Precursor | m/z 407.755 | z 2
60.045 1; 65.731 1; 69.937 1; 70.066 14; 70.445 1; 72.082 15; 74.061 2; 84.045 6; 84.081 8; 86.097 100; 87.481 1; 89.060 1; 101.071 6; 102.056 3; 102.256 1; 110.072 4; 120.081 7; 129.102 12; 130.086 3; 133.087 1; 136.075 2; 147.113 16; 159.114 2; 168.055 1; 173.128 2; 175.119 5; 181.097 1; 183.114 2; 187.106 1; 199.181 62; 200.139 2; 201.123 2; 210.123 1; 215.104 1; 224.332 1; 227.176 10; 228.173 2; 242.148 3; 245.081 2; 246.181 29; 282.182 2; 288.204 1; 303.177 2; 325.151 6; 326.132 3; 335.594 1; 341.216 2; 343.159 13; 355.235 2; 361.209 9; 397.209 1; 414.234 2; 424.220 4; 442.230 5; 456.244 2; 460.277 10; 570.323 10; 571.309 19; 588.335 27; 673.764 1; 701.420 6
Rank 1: LIQVDVK
How sure: 0.99
Mods: none
Elemental formula: C37H67N9O11
Intensity explained: 81%
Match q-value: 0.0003
Protein match: Band 7 domain-containing protein (SMACR_08263, A0A8S8ZQP6)
Protein positions: 132-138
Neutral mass: 813.495 Da
Residues whose order the peaks leave open: none
Fragment assignments: imm(L/I) at 86.10; a2 at 199.18; y2 at 246.18; y5 at 588.34; y5-NH3 at 571.31; y1 at 147.11; imm(V) at 72.08; internal-QVD at 343.16; y1-H2O at 129.10; y4 at 460.28; b2 at 227.18; y5-H2O at 570.32; y3 at 361.21; imm(K-NH3) at 84.08; y6 at 701.42; imm(Q-NH3) at 84.05; imm(Q) at 101.07; internal-QVDV at 442.23; internal-IQ at 242.15; y1-NH3 at 130.09; b3 at 355.24; internal-IQVD at 456.24; internal-IQV at 341.22; internal-VD at 215.10; internal-VD-CO at 187.11

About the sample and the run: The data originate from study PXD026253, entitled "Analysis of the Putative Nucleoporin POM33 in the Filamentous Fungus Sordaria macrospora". Organism(s): Sordaria macrospora. Recorded for this sample: material: mycelium; medium: biomalt maize medium (BMM), liquid; time: 3 days growth; extract: anti-TagRFP-T pulldown, in-gel tryptic digest. Digest: trypsin. Acquired on Q Exactive HF. Fragments with a clear isotope pattern were recalculated as singly charged ions.